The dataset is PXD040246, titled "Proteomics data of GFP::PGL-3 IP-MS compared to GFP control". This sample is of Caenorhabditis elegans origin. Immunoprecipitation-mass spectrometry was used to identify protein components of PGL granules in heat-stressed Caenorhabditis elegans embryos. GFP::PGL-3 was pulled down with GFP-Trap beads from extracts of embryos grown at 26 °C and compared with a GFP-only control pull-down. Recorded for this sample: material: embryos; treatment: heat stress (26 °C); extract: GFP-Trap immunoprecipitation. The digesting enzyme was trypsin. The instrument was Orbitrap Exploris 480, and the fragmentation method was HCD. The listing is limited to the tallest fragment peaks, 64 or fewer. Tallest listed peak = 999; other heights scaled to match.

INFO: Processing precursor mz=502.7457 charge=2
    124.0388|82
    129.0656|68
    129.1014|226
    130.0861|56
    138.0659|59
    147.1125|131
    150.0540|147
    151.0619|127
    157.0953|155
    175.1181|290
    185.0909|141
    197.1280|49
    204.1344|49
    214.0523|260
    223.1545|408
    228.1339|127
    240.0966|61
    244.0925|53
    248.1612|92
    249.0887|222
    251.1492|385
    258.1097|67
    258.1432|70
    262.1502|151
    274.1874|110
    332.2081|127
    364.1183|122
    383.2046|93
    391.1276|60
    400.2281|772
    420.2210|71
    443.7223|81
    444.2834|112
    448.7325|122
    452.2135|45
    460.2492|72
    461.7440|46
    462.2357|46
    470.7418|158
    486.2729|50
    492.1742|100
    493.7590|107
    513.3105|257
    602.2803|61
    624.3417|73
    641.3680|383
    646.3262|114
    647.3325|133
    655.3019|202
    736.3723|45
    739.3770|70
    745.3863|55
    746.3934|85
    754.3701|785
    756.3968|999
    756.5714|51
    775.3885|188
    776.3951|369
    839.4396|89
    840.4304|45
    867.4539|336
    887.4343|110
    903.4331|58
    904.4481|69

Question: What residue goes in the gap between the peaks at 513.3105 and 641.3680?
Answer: Taking the difference yields 128.0575, in agreement with glutamine (Q), residue mass 128.0586.

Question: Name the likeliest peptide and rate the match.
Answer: TM(+15.99)DQLPQR
How sure: 99%

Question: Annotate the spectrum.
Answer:
y1+ 175.1181
b2-CH4SO+ 185.0909
b2+ 249.0887
b3+ 364.1183
y3-NH3+ 383.2046
internal M(+15.99)DQ 391.1276
y3+ 400.2281
y7-CH4SO++ 420.2210
y7++ 452.2135
prec-CH4SO++ 470.7418
b4+ 492.1742
y4+ 513.3105
y5-NH3+ 624.3417
y5+ 641.3680
y6-NH3+ 739.3770
y6+ 756.3968
y7+ 903.4331

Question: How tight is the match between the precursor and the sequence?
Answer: The expected m/z is 502.7451, making the error +1.2 ppm.